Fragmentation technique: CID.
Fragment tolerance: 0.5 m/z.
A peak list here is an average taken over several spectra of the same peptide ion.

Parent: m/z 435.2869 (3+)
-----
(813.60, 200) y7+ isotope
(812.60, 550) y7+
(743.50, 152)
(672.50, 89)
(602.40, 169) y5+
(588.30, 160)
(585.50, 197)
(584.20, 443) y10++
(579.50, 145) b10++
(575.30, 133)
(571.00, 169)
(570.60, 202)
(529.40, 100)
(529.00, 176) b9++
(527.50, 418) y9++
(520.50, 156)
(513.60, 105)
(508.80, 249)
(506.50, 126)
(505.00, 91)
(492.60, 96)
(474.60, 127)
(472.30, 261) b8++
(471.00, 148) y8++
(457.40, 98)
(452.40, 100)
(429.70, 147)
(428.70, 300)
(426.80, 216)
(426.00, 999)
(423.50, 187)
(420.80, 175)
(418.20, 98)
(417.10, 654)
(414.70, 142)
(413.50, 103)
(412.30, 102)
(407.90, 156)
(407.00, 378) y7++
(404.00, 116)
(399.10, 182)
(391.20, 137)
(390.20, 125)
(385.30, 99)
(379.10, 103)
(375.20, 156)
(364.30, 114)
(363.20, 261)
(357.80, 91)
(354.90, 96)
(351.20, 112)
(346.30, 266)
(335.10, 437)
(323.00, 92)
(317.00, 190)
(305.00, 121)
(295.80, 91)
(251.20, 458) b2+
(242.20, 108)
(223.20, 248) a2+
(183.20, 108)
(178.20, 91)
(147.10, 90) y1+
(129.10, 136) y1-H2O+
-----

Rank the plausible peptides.
HILKPLQLLTK [near certain]

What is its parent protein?
E3 ubiquitin-protein ligase ptr1 (ptr1, O13834), residues 1782 to 1792.

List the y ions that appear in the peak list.
y1, y5, y7, y8, y9 and y10.

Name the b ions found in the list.
b2, b8, b9 and b10.

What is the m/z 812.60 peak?
The ion y7+ accounts for m/z 812.60: the last 7 residues (PLQLLTK), charge 1+.